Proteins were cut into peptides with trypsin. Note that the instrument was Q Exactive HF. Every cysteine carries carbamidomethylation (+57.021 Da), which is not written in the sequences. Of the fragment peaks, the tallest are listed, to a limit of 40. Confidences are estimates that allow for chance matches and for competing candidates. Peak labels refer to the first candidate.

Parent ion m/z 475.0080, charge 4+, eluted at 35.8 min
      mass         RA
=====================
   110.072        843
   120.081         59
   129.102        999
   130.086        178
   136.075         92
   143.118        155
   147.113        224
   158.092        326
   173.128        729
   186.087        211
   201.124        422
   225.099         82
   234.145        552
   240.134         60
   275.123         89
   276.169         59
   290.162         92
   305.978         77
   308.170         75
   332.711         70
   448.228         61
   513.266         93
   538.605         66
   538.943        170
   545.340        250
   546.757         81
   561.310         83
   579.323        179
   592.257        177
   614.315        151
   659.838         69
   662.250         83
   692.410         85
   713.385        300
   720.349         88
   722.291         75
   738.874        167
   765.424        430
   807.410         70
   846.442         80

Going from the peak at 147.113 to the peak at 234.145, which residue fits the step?
The peaks are 87.032 apart, matching serine (S) with residue mass 87.032.

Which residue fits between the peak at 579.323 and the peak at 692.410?
The distance between the peaks is 113.087, which fits the residue mass of leucine or isoleucine (L/I), 113.084.

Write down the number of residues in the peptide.
17 residues in total.

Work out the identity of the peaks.
m/z 147.113: y1
m/z 234.145: y2
m/z 592.257: y5
m/z 720.349: y6
m/z 546.757: y9^2
m/z 659.838: y11^2
m/z 738.874: y13^2
m/z 807.410: y14^2
m/z 538.605: y14^3
m/z 579.323: b6
m/z 290.162: b6^2
m/z 692.410: b7
m/z 129.102: y1-18
m/z 130.086: y1-17
m/z 561.310: b6-18
m/z 143.118: a2
m/z 308.170: internal GIH
m/z 110.072: immonium H

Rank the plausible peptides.
LGIHSALLDEKKDQDSK
How sure: 0.99

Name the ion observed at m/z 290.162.
It is b6^2 at m/z 290.162: the first 6 residues (LGIHSA), charge 2+.